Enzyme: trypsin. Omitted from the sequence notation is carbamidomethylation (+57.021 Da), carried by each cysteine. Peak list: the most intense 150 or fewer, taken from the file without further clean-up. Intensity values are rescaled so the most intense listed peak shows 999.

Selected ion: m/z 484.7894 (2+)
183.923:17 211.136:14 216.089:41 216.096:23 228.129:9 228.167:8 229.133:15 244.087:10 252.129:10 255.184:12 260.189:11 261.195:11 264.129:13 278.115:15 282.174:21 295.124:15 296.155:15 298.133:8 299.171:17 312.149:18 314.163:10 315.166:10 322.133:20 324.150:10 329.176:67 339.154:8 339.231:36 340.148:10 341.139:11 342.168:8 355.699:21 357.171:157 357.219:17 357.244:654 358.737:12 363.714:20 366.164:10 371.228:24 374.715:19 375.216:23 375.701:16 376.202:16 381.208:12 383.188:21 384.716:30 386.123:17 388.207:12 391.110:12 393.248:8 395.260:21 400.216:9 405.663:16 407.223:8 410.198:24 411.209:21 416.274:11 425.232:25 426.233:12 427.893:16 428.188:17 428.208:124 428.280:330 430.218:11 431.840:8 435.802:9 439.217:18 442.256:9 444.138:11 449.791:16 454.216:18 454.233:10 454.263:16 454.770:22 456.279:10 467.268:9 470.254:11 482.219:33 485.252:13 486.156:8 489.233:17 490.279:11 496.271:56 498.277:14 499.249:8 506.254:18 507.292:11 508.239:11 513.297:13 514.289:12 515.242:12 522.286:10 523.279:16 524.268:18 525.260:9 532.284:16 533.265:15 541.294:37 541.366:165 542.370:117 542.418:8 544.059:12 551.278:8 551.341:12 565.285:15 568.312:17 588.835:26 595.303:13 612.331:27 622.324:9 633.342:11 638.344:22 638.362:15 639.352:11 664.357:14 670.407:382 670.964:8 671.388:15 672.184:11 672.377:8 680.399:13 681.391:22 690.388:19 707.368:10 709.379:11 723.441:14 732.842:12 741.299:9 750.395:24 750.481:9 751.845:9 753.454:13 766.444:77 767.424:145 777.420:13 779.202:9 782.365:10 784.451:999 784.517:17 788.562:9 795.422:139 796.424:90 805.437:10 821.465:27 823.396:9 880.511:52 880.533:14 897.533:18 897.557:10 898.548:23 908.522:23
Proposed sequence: no confident match
Precursor neutral mass: 967.564 Da